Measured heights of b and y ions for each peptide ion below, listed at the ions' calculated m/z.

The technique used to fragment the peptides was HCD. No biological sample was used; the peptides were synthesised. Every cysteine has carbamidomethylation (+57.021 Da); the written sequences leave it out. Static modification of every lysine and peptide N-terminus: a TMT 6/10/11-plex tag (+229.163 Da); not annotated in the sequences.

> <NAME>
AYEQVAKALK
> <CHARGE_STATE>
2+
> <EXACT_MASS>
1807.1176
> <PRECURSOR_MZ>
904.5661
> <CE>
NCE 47
ProductMz|rel_int|Ion
301.21|1000|b1
376.28|400|y1
464.27|480|b2
489.36|170|y2
560.40|220|y3
593.31|770|b3
624.87|50|b7^2+
721.37|710|b4
820.44|300|b5
891.48|200|b6
917.65|50|y4
988.69|60|y5
1087.76|30|y6
1248.74|50|b7

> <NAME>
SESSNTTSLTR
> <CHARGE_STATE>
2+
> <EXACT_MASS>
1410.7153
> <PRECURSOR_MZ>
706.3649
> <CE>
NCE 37
ProductMz|rel_int|Ion
175.12|1000|y1
276.17|150|y2
317.20|290|b1
446.24|430|b2
476.28|130|y4
533.28|170|b3
577.33|110|y5
620.31|130|b4
678.38|100|y6
734.35|350|b5
835.40|330|b6
879.45|120|y8
936.45|260|b7
966.49|500|y9
1023.48|450|b8
1095.53|230|y10
1136.56|180|b9
1237.61|340|b10

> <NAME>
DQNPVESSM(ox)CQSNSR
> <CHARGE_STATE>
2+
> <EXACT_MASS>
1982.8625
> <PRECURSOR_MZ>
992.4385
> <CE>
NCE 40
ProductMz|rel_int|Ion
175.12|180|y1
262.15|100|y2
345.20|1000|b1
376.19|80|y3
463.23|100|y4
473.26|500|b2
587.30|870|b3
591.28|130|y5
684.35|190|b4
751.32|140|y6
783.42|250|b5
912.46|300|b6
999.49|90|b7
1072.41|30|y9
1086.53|60|b8
1397.58|30|y12

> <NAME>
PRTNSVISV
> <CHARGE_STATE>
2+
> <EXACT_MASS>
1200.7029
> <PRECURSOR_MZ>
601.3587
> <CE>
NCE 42
ProductMz|rel_int|Ion
118.09|180|y1
205.12|570|y2
349.71|110|b4^2+
393.23|1000|b5^2+
442.76|750|b6^2+
483.32|40|b2
499.30|240|b7^2+
542.82|70|b8^2+
698.41|50|b4
785.45|450|b5
884.52|500|b6
997.60|80|b7

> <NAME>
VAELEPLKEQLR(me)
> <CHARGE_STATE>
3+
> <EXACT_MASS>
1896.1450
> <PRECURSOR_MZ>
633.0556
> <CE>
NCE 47
ProductMz|rel_int|Ion
189.13|690|y1
302.22|50|y2
329.24|460|b1
400.28|370|b2
430.28|160|y3
458.79|10|y5^2+
529.32|1000|b3
559.32|80|y4
563.86|160|y7^2+
628.38|40|y8^2+
642.40|330|b4
669.92|30|b8^2+
684.92|20|y9^2+
734.44|20|b9^2+
749.45|20|y10^2+
771.45|370|b5
784.96|40|y11^2+
868.50|40|b6
916.58|30|y5
981.58|50|b7
1126.71|120|y7
1255.76|20|y8
1368.84|10|y9

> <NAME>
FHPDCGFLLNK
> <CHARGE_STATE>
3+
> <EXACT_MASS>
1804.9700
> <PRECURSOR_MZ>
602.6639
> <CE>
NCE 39
ProductMz|rel_int|Ion
257.65|50|b2^2+
302.21|10|y3^2+
306.18|20|b3^2+
363.69|560|b4^2+
376.28|350|y1
377.24|320|b1
443.71|260|b5^2+
472.22|1000|b6^2+
490.32|780|y2
514.30|830|b2
545.75|200|b7^2+
603.40|540|y3
716.49|170|y4
726.38|80|b4
863.56|20|y5
920.58|30|y6
943.43|60|b6
1080.61|20|y7
1090.50|30|b7

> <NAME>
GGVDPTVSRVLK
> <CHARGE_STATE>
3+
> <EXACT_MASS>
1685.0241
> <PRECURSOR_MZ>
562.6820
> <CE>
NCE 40
ProductMz|rel_int|Ion
287.19|30|b1
344.21|60|b2
372.77|10|y4^2+
376.28|160|y1
416.28|30|y5^2+
443.28|100|b3
465.82|10|y6^2+
489.36|160|y2
549.81|30|b9^2+
558.31|910|b4
564.87|1000|y8^2+
588.43|120|y3
655.36|20|b5
655.89|10|b11^2+
756.41|100|b6
855.48|20|b7
930.63|10|y6
1128.73|30|y8

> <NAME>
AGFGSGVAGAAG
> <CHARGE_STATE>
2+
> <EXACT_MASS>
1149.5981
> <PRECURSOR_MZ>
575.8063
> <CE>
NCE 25
ProductMz|rel_int|Ion
147.08|611|y2
218.11|167|y3
275.14|222|y4
346.17|222|y5
502.26|56|y7
505.30|278|b3
562.32|111|b4
649.35|111|b5
706.37|778|b6
805.44|1000|b7
876.48|555|b8
933.50|666|b9
1004.54|389|b10

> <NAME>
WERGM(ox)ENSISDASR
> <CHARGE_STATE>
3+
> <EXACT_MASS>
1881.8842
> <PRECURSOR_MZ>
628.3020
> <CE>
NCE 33
ProductMz|rel_int|Ion
175.12|300|y1
333.19|1000|y3
535.25|300|y5
618.29|200|b8^2+
648.33|100|y6
735.36|100|y7
775.86|400|b11^2+